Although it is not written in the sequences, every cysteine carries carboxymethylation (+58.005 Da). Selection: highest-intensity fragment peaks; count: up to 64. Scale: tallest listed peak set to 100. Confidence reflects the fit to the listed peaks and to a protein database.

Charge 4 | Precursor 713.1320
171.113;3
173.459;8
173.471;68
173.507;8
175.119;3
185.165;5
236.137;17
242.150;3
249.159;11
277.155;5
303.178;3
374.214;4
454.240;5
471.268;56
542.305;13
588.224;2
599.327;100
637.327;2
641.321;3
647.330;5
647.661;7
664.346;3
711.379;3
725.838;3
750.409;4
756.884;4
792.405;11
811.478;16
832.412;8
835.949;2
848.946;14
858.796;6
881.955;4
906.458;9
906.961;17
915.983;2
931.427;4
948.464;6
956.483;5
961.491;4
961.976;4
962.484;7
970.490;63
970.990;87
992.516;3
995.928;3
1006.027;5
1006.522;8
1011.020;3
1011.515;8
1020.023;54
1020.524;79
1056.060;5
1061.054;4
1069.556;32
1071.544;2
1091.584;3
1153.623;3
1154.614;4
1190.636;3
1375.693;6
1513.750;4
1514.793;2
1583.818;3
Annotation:
ion	m/z
y1 +R	175.119
y3 +GA	303.178
y4 +A	374.214
y5 +P	471.268
y5 2+	236.137
y6 +A	542.305
y7 +G	599.327
y9 +VL	811.478
y12 +N[Deamidated]QV	1153.623
b2 +YL	277.155
b8	948.464
b13	1375.693
b14 2+ +H	756.884
b15 2+ +A	792.405
b16 2+ +I	848.946
b17 2+ +N[Deamidated]	906.458
b18 2+ +Q	970.490
b18 3+	647.330
b19 2+ +V	1020.023
b20 2+ +V	1069.556
b22 2+ +LG	1154.614
y5-NH3	454.240
b8-NH3	931.427
b18-H2O 2+	961.491
b18-NH3 2+	961.976
b19-H2O 2+	1011.020
b19-NH3 2+	1011.515
b20-NH3 2+	1061.054
a2	249.159
GI internal	171.113
LGA internal	242.150
b18 3+ isotope	647.661
b17 2+ isotope	906.961
b18-NH3 2+ isotope	962.484
b18 2+ isotope	970.990
b19 2+ isotope	1020.524
Best match: YLNSFSHVGTGIVHAIN[Deamidated]QVVLGAPAGAR, fairly high, 95%
Formula: C128H201N37O37
Calculated monoisotopic mass: 2848.4984 Da
Share of listed intensity explained: 79%
Backbone bonds with an ion: 16 of 27
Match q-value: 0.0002
Order taken from the database: Y1-L2, N3-V8, G9-V13, G26-A27

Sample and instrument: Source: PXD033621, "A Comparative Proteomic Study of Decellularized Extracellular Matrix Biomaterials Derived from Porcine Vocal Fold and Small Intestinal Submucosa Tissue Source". This sample is of Sus scrofa origin. Conditions of this sample: material: small intestinal submucosa; treatment: decellularized (commercial). Proteolytic enzyme: trypsin. Data acquired on Orbitrap Fusion.